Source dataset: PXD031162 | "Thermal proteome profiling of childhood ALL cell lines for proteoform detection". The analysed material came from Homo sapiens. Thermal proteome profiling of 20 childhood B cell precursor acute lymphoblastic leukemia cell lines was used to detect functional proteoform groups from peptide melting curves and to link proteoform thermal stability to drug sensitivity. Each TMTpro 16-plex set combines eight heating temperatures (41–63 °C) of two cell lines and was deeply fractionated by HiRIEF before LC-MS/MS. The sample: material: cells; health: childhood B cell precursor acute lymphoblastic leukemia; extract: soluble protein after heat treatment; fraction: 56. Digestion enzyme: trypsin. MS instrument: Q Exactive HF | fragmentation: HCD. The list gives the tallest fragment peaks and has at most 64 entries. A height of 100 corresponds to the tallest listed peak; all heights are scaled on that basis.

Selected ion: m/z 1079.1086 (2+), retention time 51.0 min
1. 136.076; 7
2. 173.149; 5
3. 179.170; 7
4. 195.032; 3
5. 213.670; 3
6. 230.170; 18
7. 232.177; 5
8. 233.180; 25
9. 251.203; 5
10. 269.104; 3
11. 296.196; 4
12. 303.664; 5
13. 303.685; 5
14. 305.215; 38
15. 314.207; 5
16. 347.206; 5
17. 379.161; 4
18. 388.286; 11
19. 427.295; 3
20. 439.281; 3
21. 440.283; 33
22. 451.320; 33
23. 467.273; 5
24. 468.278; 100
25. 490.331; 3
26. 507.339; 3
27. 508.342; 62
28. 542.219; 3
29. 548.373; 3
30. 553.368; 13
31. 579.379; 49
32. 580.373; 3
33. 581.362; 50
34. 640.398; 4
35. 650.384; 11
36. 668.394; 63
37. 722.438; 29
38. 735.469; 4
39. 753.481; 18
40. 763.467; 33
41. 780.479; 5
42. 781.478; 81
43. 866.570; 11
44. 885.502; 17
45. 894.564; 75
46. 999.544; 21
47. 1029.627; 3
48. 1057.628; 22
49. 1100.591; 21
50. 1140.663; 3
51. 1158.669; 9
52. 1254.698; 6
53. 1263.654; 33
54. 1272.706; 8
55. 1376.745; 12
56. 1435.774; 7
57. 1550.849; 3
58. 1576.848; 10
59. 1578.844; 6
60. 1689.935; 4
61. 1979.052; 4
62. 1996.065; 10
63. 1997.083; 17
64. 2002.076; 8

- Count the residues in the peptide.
  The peptide is 13 residues long.

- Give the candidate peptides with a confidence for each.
  (tmtpro)-YISLIYTNYE(me)AGK(tmtpro)
Confidence: 90%

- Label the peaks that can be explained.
  immonium Y 136.076
int ISL-H2O 296.196
cleaved tag 305.215
int ISL 314.207
int YTN 379.161
int ISLI 427.295
a1 440.283
y1 451.320
b1 468.278
y2-H2O 490.331
y2 508.342
a2 553.368
y3 579.379
b2 581.362
a3 640.398
b3-H2O 650.384
b3 668.394
y4 722.438
a4 753.481
b4-H2O 763.467
b4 781.478
a5 866.570
y5 885.502
b5 894.564
y6 999.544
a6 1029.627
b6 1057.628
y7 1100.591
b7-H2O 1140.663
b7 1158.669
b8-H2O 1254.698
y8 1263.654
b8 1272.706
y9 1376.745
b9 1435.774
a10 1550.849
y11 1576.848
b10 1578.844
y12 1689.935

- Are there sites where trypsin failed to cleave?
  No missed sites.

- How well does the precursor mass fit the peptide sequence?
  Since the calculated m/z is 1079.1080, the error works out to +0.6 ppm.

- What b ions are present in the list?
  b1, b2, b3, b4, b5, b6, b7, b8, b9 and b10.